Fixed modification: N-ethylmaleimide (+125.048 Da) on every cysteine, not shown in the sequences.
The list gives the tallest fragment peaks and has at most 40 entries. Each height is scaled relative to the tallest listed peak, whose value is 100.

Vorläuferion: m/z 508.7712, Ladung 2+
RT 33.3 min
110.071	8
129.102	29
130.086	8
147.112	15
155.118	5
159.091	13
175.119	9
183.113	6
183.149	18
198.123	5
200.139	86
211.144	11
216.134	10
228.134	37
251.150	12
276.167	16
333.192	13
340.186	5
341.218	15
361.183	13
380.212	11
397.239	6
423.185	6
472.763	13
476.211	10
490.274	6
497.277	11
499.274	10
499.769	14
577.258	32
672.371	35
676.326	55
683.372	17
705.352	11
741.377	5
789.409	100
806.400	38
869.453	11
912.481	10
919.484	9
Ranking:
1) PLTGSLGDTR - very likely
Formula: C42H73N13O16
Intensity explained: 18%
Backbone bonds with an ion: 5 of 9
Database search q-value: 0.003
Precursor neutral mass: 1015.528 Da
Cleavage: one end was not made by the enzyme
Order taken from the database: G4-D8
Ions assigned: y1 = 175.119; a2 = 183.149; b2 = 211.144; y2 = 276.167; parent-H2O^2 = 499.769; y7 = 705.352; b8 = 741.377; y8 = 806.400; y9 = 919.484

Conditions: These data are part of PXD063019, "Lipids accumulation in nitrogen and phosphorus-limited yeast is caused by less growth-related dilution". Organisms in this study: Yarrowia lipolytica and Rhodotorula toruloides. Sample conditions: strain: IFO0880; material: cells; method: label-free data-dependent acquisition, Orbitrap Fusion Lumos. The proteins had been digested by trypsin. Frag. method: HCD.